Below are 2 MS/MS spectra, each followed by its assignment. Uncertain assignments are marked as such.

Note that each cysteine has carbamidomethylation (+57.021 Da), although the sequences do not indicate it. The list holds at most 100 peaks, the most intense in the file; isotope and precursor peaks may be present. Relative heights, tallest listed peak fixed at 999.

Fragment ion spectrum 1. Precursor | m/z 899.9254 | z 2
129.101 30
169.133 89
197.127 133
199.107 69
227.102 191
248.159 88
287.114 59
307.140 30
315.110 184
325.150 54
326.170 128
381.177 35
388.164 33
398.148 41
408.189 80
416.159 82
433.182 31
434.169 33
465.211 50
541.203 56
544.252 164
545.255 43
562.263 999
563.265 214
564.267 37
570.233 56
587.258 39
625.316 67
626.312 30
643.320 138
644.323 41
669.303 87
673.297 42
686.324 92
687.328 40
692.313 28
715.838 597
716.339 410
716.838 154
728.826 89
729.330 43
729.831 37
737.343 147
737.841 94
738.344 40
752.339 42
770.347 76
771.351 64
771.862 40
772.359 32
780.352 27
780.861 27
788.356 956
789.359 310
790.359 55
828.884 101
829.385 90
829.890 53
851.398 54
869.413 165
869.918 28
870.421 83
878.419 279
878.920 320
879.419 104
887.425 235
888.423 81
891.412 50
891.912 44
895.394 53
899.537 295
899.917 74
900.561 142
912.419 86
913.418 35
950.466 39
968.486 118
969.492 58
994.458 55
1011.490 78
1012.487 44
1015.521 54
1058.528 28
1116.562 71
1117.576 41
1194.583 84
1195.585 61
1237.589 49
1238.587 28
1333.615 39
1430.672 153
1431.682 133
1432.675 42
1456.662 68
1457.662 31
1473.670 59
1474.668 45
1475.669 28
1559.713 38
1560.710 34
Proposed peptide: (carb)-VPEPGCTKVPEPGCTK
Confidence: 65%
Competing matches: VPEPGCTK(carb)VPEPGCTK (15%); something else (20%)
Fragment matches (top candidate):
mz,ion
248.16,y2+
408.19,y3+
465.21,y4+
562.26,y5+
788.36,y7+
887.43,y8+
1015.52,y9+
1116.56,y10+
1333.62,y12+
1430.67,y13+
715.84,y13++
1559.71,y14+
780.35,y14++
828.88,y15++
912.42,b8+
1011.49,b9+
1237.59,b11+
129.10,y1-H2O+
544.25,y5-H2O+
673.30,y6-H2O+
770.35,y7-H2O+
869.41,y8-H2O+
895.39,b8-NH3+
994.46,b9-NH3+
891.41,prec-NH3++
899.92,prec++
169.13,internal VP-CO
197.13,internal VP
199.11,internal PE-CO
227.10,internal PE
315.11,internal PGC
326.17,internal VPE
381.18,internal PEPG
416.16,internal PGCT
541.20,internal PEPGC
643.32,internal PGCTKV
545.26,y5-H2O+ 13C
563.27,y5+ 13C
564.27,y5+ 13C2
644.32,internal PGCTKV 13C
716.34,y13++ 13C
716.84,y13++ 13C2
771.35,y7-H2O+ 13C
772.36,y7-H2O+ 13C2
780.86,y14++ 13C
789.36,y7+ 13C
790.36,y7+ 13C2
829.39,y15++ 13C
829.89,y15++ 13C2
870.42,y8-H2O+ 13C
888.42,y8+ 13C
891.91,prec-NH3++ 13C
913.42,b8+ 13C
1012.49,b9+ 13C
1238.59,b11+ 13C
1431.68,y13+ 13C
1432.68,y13+ 13C2
1560.71,y14+ 13C

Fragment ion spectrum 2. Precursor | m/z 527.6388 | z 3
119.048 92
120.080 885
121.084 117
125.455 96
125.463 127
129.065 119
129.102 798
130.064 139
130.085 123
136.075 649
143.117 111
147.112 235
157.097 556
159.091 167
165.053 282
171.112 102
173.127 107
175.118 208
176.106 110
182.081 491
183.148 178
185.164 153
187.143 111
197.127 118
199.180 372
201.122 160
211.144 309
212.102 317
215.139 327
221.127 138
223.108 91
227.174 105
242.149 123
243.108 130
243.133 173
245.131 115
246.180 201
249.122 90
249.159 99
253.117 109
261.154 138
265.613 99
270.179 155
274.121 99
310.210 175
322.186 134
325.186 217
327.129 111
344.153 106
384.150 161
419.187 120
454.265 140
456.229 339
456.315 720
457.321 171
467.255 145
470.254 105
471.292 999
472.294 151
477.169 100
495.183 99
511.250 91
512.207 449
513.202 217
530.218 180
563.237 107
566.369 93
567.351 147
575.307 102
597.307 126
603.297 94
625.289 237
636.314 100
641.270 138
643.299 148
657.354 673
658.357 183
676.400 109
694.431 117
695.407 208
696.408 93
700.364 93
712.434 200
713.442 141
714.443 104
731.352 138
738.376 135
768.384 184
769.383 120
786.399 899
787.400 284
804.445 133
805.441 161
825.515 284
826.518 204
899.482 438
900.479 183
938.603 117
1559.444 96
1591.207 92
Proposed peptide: EGTNQLLLQQPLVK
Confidence: 99%
Competing matches: -
Fragment matches:
mz,ion
147.11,y1+
246.18,y2+
456.32,y4+
712.43,y6+
825.52,y7+
938.60,y8+
530.22,b5+
643.30,b6+
129.10,y1-H2O+
130.09,y1-NH3+
567.35,y5-NH3+
695.41,y6-NH3+
384.15,b4-H2O+
512.21,b5-H2O+
625.29,b6-H2O+
738.38,b7-H2O+
457.32,y4+ 13C
696.41,y6-NH3+ 13C
713.44,y6+ 13C
714.44,y6+ 13C2
826.52,y7+ 13C

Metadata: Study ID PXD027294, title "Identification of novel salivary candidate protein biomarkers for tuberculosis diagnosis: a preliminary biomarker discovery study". The sample derives from Homo sapiens. Sample details: material: saliva. Digestion of the proteins employed trypsin. The instrument was Q Exactive, and the fragmentation method was HCD.